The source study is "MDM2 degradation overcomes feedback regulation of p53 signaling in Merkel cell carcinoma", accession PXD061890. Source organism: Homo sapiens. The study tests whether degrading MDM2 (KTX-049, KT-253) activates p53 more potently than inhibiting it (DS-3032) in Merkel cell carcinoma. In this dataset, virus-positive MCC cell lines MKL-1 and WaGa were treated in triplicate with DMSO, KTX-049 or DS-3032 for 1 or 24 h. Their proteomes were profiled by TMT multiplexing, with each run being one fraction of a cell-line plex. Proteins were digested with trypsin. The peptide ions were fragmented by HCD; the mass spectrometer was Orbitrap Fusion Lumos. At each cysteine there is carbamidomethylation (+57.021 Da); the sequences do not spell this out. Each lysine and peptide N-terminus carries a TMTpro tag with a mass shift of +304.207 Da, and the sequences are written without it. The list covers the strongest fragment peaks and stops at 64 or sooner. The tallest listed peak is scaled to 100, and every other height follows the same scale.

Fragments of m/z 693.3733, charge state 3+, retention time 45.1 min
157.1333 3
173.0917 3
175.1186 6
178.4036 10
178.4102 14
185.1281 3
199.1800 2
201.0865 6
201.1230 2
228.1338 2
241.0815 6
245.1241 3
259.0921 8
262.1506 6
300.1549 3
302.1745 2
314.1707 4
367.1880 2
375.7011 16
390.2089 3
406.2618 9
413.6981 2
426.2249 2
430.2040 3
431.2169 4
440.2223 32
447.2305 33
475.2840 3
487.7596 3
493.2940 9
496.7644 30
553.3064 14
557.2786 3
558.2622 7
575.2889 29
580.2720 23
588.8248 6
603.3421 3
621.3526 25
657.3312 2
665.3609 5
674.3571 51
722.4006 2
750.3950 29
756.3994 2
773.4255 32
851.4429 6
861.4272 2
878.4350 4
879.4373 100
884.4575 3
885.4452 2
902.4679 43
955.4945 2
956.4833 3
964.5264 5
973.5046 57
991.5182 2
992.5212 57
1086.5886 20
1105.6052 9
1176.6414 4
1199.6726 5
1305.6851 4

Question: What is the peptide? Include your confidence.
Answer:
  TSQEELLAEVVQGQSR	99%

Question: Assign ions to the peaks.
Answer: int(LA-28) = 157.1333; int(AE-28) = 173.0917; y1 = 175.1186; int(LA) = 185.1281; int(AE) = 201.0865; int(VQ) = 228.1338; int(EE-18) = 241.0815; y2-17 = 245.1241; int(EE) = 259.0921; y2 = 262.1506; int(AEV) = 300.1549; int(LAE) = 314.1707; y3 = 390.2089; b1 = 406.2618; y4-17 = 430.2040; y4 = 447.2305; b2-18 = 475.2840; b2 = 493.2940; y5-18 = 557.2786; y5-17 = 558.2622; y5 = 575.2889; b3-18 = 603.3421; b3 = 621.3526; y6-17 = 657.3312; y6 = 674.3571; a4 = 722.4006; b4 = 750.3950; y7-17 = 756.3994; y7 = 773.4255; a5 = 851.4429; b5-18 = 861.4272; b5 = 879.4373; y8-18 = 884.4575; y8-17 = 885.4452; y8 = 902.4679; y9-18 = 955.4945; y9-17 = 956.4833; a6 = 964.5264; y9 = 973.5046; b6 = 992.5212; y10 = 1086.5886; b7 = 1105.6052; b8 = 1176.6414; y11 = 1199.6726; b9 = 1305.6851